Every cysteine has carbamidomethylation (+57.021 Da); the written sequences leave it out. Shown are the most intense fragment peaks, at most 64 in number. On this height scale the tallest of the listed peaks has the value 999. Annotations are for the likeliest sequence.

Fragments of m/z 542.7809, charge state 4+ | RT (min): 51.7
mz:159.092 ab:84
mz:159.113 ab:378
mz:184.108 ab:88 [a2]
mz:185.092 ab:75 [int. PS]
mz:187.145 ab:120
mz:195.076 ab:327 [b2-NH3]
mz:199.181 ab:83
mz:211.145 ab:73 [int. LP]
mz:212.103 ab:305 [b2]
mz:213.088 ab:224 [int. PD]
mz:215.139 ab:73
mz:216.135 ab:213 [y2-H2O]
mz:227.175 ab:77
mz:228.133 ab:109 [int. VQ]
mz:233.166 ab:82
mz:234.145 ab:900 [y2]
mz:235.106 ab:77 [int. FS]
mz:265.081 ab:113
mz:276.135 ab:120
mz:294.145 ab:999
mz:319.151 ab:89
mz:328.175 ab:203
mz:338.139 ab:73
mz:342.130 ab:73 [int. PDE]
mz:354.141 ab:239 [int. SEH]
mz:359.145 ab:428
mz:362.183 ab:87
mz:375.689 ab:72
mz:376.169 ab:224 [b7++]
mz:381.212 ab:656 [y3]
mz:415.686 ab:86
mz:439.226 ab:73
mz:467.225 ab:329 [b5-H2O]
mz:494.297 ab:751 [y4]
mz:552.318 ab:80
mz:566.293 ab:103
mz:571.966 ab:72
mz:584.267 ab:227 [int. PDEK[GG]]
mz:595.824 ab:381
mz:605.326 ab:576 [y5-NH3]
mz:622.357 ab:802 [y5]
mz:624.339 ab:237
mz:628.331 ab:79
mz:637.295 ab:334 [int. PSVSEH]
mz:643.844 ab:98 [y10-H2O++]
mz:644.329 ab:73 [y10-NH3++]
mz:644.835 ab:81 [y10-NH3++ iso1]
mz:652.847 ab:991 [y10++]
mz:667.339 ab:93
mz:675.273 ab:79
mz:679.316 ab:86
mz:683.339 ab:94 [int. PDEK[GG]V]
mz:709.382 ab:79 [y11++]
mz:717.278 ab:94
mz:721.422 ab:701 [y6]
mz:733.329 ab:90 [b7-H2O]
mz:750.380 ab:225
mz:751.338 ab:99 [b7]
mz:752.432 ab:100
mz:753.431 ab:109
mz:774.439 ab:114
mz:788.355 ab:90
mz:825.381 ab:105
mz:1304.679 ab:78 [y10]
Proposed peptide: NPSVSEHLPDEK[GG]VQLFSK (highly likely)
Modifications: a diglycine remnant of ubiquitin on K12
Calculated monoisotopic mass: 2167.0909 Da
Mass error: +1.6 ppm
Explained intensity: 63%
Cleavages seen: 8 of 17
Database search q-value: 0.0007
Protein's organism: Mus musculus

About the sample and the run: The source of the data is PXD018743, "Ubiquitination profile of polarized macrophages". The sample derives from Mus musculus. The sample: material: macrophages; treatment: vehicle (PBS); extract: K-ε-GG ubiquitin remnant peptide enrichment. Cleaved with trypsin. Mass spectrometer Q Exactive, fragmentation HCD.